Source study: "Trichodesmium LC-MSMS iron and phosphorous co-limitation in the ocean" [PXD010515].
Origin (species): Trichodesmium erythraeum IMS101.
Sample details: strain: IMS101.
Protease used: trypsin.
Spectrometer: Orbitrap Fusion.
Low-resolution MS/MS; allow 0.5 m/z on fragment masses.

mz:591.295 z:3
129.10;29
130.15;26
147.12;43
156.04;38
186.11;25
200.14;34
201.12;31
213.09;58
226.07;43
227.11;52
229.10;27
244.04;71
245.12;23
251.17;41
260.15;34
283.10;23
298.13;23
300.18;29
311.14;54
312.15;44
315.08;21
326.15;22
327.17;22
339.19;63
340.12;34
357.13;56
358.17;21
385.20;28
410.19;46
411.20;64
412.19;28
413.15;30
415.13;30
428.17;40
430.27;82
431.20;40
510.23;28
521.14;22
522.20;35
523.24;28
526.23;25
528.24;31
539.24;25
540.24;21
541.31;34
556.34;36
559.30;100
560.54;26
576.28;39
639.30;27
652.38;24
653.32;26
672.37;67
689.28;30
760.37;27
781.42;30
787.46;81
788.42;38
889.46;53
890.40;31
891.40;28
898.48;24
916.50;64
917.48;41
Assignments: 147.12 y1, 260.15 y2, 430.27 y4, 559.30 y5, 672.37 y6, 787.46 y7, 916.50 y8, 244.04 b2, 357.13 b3, 428.17 b4, 556.34 b5, 129.10 y1-H2O, 898.48 y8-H2O, 226.07 b2-H2O, 410.19 b4-H2O, 539.24 b5-NH3, 653.32 b6-H2O, 788.42 y7 isotope, 917.48 y8 isotope
Leading candidate: ENIAQDGQEDLEGLIK
Estimated confidence: 99%
Chemical formula: C74H122N20O30
Matched intensity: 39%
Cleavages seen: 11 of 15
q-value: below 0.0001
Order not shown by the fragments: E1-N2, D6-Q8, G13-L14